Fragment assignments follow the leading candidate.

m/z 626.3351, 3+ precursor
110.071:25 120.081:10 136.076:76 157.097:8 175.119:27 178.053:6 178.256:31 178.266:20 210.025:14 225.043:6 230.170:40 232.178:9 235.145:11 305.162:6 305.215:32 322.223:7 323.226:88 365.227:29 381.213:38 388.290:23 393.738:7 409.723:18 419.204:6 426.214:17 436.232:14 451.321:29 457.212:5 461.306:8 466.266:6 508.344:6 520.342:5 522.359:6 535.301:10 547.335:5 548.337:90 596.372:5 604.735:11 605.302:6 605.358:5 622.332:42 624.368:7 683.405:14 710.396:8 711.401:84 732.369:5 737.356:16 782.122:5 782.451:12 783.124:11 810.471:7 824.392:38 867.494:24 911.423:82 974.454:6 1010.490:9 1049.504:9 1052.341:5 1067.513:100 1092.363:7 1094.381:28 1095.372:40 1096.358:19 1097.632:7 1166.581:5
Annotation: 175.119 y1, 436.232 y4, 535.301 y5, 622.332 y6, 737.356 y7, 824.392 y8, 911.423 y9, 1010.490 y10, 1067.513 y11, 1166.581 y12, 548.337 b2, 711.401 b3, 810.471 b4, 867.494 b5, 305.162 y2-NH3, 419.204 y4-NH3, 605.302 y6-NH3, 1049.504 y11-H2O, 520.342 a2, 683.405 a3, 157.097 VG internal, 596.372 K(+304.21)Y internal, 120.081 Imm-F, 136.076 Imm-Y, 305.215 intact tag
Top candidate: DK(+304.21)YVGVSSDSVGGFR
How sure: fairly confident, 90%
PTMs: a TMTpro tag on K2; Chemical formula: C76[13C]7H130N20[15N]2O27; Error: +9.8 ppm; Intensity explained: 53%; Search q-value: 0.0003; Protein: Clathrin interactor 1 (Clint1, Q99KN9); Position in protein: 165-179

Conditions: The analysed material came from Mus musculus. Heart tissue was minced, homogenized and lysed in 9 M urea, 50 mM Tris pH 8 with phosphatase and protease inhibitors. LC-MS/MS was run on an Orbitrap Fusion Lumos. Experimental condition: material: heart. Proteins were subjected to digestion with trypsin. Fragmentation by HCD; spectra measured on Orbitrap Fusion Lumos.